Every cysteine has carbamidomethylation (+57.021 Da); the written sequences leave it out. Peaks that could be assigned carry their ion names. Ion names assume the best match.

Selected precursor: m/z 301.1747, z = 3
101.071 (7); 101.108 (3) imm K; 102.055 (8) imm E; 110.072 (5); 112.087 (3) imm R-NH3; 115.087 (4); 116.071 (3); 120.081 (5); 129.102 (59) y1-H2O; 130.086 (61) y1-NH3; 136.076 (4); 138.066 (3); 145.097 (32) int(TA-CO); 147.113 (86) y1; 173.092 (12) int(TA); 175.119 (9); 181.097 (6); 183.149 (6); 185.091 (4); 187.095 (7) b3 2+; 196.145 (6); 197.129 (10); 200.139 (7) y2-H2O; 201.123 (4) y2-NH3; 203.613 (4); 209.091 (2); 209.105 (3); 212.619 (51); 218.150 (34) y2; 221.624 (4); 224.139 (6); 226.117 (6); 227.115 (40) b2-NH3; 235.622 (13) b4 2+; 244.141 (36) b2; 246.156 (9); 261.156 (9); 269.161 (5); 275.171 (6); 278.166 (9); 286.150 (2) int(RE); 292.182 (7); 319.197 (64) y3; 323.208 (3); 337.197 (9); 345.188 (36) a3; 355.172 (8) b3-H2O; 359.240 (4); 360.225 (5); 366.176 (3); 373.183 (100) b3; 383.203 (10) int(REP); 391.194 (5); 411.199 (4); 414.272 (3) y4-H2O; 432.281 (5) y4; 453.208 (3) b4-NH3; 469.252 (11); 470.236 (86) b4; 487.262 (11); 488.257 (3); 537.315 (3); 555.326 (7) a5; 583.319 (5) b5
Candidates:
#1 SREPITAK (high, 99%)
Elemental formula: C38H68N12O13 | Theoretical neutral mass: 900.5029 Da | Error: -0.7 ppm | Share of listed intensity explained: 75% | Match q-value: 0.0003 | Species: Bacillus amyloliquefaciens | Order not fixed by the main ion series: S1-R2

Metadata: Organism(s): Bacillus amyloliquefaciens. Conditions of this sample: strain: Ba168 (CGMCC 6462); material: culture supernatant proteins; medium: inorganic nitrogen medium (glucose, ammonium sulfate); time: 72 h; extract: ammonium sulfate precipitate, tryptic digest. Proteins were proteolysed with trypsin. Note that the instrument was Q Exactive.